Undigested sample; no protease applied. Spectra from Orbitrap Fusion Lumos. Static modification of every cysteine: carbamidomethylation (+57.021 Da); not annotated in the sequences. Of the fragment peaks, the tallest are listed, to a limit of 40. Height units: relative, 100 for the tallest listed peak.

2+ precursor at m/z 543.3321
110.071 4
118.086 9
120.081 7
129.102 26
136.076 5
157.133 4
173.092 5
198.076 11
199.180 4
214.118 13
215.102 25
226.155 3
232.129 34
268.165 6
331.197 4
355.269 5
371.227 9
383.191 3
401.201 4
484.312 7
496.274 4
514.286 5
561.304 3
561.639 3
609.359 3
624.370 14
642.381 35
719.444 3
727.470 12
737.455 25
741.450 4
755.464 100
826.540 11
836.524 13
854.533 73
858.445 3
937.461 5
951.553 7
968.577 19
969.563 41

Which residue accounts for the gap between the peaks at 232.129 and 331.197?
That is a gap of 99.068, so it matches valine (V) (residue mass 99.068).

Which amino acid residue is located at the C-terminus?
That is valine (V).

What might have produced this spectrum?
KLLEGTIVNV, almost certain

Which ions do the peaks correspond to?
118.086 is y1; 214.118 is y2-H2O; 215.102 is y2-NH3; 232.129 is y2; 331.197 is y3; 355.269 is b3; 371.227 is internal GTIV; 401.201 is internal LEGT; 484.312 is b4; 624.370 is b6-H2O; 642.381 is b6; 727.470 is a7; 737.455 is b7-H2O; 755.464 is b7; 826.540 is a8; 836.524 is b8-H2O; 854.533 is b8; 951.553 is b9-NH3; 968.577 is b9